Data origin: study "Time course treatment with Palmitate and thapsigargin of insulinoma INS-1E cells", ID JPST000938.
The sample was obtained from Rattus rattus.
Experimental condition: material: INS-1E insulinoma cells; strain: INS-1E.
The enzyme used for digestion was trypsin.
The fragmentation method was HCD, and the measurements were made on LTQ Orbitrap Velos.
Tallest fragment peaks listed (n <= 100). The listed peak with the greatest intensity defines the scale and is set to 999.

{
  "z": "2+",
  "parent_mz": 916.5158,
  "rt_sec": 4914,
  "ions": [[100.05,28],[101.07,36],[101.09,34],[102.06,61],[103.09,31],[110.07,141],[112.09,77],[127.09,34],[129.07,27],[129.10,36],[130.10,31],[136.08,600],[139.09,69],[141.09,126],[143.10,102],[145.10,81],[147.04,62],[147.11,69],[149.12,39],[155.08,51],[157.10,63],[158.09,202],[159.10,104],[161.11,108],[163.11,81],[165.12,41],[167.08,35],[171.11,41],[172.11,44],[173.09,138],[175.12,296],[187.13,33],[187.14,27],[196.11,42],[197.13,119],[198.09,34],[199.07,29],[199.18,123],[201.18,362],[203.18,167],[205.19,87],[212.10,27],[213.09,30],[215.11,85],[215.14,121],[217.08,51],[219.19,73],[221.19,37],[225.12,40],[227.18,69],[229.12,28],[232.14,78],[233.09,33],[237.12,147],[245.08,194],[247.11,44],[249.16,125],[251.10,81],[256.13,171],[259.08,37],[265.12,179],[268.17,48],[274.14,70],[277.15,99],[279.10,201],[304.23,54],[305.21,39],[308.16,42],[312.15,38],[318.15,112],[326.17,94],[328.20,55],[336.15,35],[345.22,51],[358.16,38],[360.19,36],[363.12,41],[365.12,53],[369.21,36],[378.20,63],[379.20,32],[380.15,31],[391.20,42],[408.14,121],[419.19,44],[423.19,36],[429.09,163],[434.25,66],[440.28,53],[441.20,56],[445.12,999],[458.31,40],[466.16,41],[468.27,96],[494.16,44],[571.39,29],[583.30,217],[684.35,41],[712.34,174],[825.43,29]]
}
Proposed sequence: [iTRAQ8plex]-YDEITATYLLLGR, 90%
Modified residues: an iTRAQ 8-plex tag on the N-terminus; Chemical formula: C77[13C]7H134N19[15N]O25; Precursor mass error: +7.4 ppm; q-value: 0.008; Order not shown by the fragments: T5-Y8
Peaks accounted for: 175.12 [y1+], 232.14 [y2+], 345.22 [y3+], 458.31 [y4+], 571.39 [y5+], 468.27 [b1+], 583.30 [b2+], 712.34 [b3+], 825.43 [b4+], 158.09 [y1-NH3+], 215.11 [y2-NH3+], 328.20 [y3-NH3+], 440.28 [a1+], 684.35 [a3+], 256.13 [internal-TAT-H2O], 274.14 [internal-TAT], 318.15 [internal-ATY-H2O], 336.15 [internal-ATY], 358.16 [internal-DEI], 360.19 [internal-TYL-H2O], 378.20 [internal-TYL], 102.06 [Imm-E], 112.09 [Imm-R-NH3], 136.08 [Imm-Y], 305.21 [tag ion]